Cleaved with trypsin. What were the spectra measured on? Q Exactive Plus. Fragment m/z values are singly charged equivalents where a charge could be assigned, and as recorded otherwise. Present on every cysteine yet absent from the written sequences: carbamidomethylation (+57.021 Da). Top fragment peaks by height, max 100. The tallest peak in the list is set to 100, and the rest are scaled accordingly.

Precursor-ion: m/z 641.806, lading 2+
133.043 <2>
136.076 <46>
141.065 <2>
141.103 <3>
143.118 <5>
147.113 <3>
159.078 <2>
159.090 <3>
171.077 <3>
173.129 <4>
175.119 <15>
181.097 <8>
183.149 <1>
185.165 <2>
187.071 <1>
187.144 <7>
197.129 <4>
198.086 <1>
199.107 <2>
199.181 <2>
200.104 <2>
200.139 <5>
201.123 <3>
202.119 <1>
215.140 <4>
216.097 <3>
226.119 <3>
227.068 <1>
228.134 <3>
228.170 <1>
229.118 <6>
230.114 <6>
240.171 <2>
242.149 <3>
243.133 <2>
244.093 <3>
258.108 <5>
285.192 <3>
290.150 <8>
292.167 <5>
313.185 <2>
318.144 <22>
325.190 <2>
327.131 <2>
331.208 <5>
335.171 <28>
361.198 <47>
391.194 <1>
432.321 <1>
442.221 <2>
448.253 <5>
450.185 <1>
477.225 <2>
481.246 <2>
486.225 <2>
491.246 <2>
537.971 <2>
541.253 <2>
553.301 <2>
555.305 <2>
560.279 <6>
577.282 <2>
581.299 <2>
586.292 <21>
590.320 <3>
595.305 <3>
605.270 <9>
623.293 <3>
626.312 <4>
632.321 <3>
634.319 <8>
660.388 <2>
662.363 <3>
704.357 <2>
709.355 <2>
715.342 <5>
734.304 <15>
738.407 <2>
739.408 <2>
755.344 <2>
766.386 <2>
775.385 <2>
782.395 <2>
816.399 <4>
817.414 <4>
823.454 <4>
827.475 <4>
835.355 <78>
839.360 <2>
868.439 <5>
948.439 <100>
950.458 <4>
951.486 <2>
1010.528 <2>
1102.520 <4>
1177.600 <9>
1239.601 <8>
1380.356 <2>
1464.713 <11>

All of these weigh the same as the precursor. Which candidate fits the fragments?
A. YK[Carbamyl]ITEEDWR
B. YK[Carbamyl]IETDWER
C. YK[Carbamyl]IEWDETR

A fits best. The number of matched b and y ions is 9 for A, 7 for B and 6 for C.

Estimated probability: 90%
Peak labels: 136.076 = Imm-Y, 159.090 = Imm-W, 175.119 = y1, 187.144 = internal-IT-CO, 197.129 = internal-IT-H2O, 215.140 = internal-IT, 285.192 = internal-K[Carbamyl]I, 318.144 = b2-NH3, 335.171 = b2, 361.198 = y2, 448.253 = b3, 560.279 = y8++, 605.270 = y4, 734.304 = y5, 835.355 = y6, 948.439 = y7, 1102.520 = y8-NH3